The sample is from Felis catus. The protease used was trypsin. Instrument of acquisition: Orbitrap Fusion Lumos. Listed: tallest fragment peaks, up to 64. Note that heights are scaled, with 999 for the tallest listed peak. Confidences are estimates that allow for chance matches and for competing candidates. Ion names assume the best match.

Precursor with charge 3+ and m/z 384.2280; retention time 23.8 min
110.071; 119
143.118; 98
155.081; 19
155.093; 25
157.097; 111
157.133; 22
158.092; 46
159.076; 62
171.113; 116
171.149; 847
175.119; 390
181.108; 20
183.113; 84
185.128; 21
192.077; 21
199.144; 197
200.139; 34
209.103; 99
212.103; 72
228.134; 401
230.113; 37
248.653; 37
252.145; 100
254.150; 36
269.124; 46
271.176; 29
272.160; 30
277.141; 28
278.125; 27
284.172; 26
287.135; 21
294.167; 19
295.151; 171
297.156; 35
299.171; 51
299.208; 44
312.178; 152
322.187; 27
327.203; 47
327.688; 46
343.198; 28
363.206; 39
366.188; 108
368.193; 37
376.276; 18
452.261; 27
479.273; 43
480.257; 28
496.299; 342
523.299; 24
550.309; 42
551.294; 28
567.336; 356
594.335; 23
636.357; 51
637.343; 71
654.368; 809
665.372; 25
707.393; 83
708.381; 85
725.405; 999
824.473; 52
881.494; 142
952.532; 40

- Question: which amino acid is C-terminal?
  Arginine, symbol R.

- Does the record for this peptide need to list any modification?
  No, none to report.

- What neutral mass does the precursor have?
  Result 1149.662 Da; calc: (m/z − 1.00728) × 3.

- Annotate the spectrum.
  175.12 y1 +R; 496.30 y4 +AHL; 248.65 y4²⁺; 824.47 y7 +NIT; 185.13 b2 +AL; 327.20 b4 +AA; 158.09 y1-NH3; 271.18 y2-NH3; 479.27 y4-NH3; 157.13 a2; 299.21 a4; 110.07 H immonium

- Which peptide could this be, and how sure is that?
  1) ALAANITAHLR: 85%
2) ALAANITALHR: 10%
These differ by one swap of neighbours.

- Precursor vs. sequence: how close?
  +0.3 ppm, based on a calculated m/z of 384.2279.

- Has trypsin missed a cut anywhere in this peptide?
  No site was missed.

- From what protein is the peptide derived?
  SSD domain-containing protein (NPC1L1, A0ABI7XM03), residues 1221 to 1231.

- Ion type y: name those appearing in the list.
  y1, y4 and y7.